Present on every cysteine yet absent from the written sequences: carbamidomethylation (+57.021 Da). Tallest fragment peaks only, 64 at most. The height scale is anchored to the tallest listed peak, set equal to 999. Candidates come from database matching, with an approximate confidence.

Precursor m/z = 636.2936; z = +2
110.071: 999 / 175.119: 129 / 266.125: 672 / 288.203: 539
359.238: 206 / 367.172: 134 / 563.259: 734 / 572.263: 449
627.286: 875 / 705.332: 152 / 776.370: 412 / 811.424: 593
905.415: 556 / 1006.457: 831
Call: AGHTEAACDLAR, 99%
Molecular formula: C50H82N18O19S | Bonds covered: 7 of 11 | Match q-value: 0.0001 | Taxon: Pseudomonas putida | Neutral mass: 1270.573 Da | Order not fixed by the main ion series: A1-G2, A7-D9, L10-A11
Identified fragments: {"110.071": "imm(H)", "627.286": "prec-H2O^2+", "1006.457": "y9", "563.259": "y10-H2O^2+", "266.125": "b3", "905.415": "y8", "572.263": "y10^2+", "776.370": "y7", "359.238": "y3", "705.332": "y6", "367.172": "b4", "175.119": "y1"}

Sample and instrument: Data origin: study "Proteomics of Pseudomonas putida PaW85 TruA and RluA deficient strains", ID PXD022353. The sample material stems from Pseudomonas putida KT2440. Sample details: strain: PaW85 (KT2440 isogenic); material: whole cells; genotype: truA deletion; medium: M9 glucose + casamino acids; time: mid-log phase. Digest: trypsin. The instrument in this experiment was LTQ Orbitrap XL.